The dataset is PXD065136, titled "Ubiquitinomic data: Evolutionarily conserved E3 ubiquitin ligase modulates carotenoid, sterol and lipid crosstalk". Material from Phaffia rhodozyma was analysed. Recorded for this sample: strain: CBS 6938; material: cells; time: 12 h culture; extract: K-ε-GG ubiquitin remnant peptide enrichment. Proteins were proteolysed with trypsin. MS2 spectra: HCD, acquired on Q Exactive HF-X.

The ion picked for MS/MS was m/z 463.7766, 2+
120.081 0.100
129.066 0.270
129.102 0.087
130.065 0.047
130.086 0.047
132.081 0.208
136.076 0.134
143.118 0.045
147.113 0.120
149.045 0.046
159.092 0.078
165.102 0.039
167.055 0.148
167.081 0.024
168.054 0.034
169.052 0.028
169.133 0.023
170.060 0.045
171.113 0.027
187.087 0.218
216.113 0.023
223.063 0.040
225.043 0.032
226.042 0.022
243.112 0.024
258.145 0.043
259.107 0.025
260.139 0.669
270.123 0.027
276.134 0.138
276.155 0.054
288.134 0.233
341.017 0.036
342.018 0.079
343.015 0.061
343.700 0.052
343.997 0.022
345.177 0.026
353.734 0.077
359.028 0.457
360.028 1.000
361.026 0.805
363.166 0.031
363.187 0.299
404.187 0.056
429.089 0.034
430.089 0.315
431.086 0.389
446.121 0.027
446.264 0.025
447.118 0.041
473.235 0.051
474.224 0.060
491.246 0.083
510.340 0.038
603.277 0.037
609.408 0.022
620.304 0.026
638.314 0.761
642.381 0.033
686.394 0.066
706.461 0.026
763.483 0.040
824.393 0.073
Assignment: YGPVLHIK (fairly confident)
Elemental formula: C45H71N11O10 | Theoretical neutral mass: 925.5385 Da | Precursor error: +0.1 ppm | Backbone bonds with an ion: 5 of 7 | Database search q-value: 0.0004 | From protein: Transcriptional coactivator CAPER (RRM superfamily) (A0A0F7SRX8) | Protein's organism: Phaffia rhodozyma | Precursor neutral mass: 925.539 Da | Order taken from the database: L5-I7
What each peak is: 147.113 = y1; 510.340 = y4; 609.408 = y5; 706.461 = y6; 353.734 = y6++; 763.483 = y7; 129.102 = y1-H2O; 130.086 = y1-NH3; 136.076 = Imm-Y
Probable co-eluting peptide: TWFQSEK (2+, m/z 463.22): 276.155 = y2; 288.134 = b2; 363.187 = y3; 491.246 = y4; 638.314 = y5; 824.393 = y6